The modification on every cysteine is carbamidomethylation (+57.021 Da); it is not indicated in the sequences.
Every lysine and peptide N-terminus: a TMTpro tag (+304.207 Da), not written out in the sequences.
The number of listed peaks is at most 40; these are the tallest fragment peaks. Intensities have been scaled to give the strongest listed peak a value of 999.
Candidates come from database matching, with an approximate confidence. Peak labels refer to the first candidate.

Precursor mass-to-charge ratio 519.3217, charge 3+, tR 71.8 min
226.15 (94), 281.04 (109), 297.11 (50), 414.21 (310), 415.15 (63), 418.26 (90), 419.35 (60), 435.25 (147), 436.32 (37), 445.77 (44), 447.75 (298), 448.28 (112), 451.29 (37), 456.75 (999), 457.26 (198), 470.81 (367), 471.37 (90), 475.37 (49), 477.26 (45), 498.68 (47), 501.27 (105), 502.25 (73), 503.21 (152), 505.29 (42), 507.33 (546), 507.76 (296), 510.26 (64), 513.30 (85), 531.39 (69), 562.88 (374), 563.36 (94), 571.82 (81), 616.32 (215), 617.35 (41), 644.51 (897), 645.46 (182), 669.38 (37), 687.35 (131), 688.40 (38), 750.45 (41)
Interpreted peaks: y9^2+ = 456.75; b3 = 644.51; b8-H2O^2+ = 562.88; b6^2+ = 470.81; y4 = 414.21; y9-H2O^2+ = 447.75; y6 = 616.32; b3 iso1 = 645.46; b5^2+ = 435.25; y7 = 687.35; b1 = 418.26; b8^2+ = 571.82; b2 = 531.39; y4 iso1 = 415.15; y6 iso1 = 617.35; y7 iso1 = 688.40; y7-H2O = 669.38
Hits: {"LILPQATTPAAR": "99%"}
Theoretical neutral mass: 1554.9418 Da | Source protein: HTH domain of SpoOJ/ParA/ParB/repB family protein (KY5_1692, A0A291Q4K7) | Position in protein: 61-72 | Taxon: Streptomyces formicae

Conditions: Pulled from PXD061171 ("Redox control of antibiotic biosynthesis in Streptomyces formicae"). Sample source (organism): Streptomyces formicae. The sample: material: whole-cell biomass; medium: SFM agar; time: 5 days growth. enzyme=trypsin. MS2 spectra: CID, acquired on Orbitrap Eclipse. The fragment scans are low resolution (about ±0.5 m/z).